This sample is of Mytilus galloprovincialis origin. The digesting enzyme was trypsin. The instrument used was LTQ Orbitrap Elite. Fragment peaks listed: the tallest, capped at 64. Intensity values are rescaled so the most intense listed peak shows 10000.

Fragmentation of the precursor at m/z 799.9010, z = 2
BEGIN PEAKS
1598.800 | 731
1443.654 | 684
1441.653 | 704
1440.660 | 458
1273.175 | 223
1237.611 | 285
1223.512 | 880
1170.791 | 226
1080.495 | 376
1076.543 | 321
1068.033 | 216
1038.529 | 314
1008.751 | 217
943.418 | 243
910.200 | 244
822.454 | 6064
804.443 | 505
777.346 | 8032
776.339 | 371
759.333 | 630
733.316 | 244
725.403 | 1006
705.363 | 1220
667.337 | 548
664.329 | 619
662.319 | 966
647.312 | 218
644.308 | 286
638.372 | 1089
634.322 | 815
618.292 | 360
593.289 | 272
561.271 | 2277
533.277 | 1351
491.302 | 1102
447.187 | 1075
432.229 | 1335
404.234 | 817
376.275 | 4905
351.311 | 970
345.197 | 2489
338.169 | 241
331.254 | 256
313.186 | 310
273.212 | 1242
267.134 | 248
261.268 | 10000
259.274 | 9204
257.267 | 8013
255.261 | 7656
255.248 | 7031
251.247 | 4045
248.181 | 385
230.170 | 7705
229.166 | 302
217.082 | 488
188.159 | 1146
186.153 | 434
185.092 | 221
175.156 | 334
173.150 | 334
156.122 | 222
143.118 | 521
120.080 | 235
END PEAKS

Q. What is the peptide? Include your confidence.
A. (tmt)-DSETDPSFDK(tmt)
Posterior probability: 99%
Alternative assignments: nothing close

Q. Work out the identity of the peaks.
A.
120.080  immonium F
230.170  intact tag
345.197  b1
376.275  y1
404.234  a2
432.229  b2
447.187  internal DPSF
491.302  y2
533.277  a3
561.271  b3
634.322  a4
638.372  y3
644.308  b4-H2O
662.319  b4
725.403  y4
759.333  b5-H2O
777.346  b5
804.443  y5-H2O
822.454  y5
943.418  b7-H2O
1038.529  y7
1598.800  p

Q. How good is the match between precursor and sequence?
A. The theoretical value, m/z 799.9011, yields a relative error of -0.2 ppm.

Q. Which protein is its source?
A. ZP domain-containing protein (MGAL_10B052630, A0A8B6FDI6), residues 79 to 88.

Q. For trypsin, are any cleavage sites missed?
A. There are none.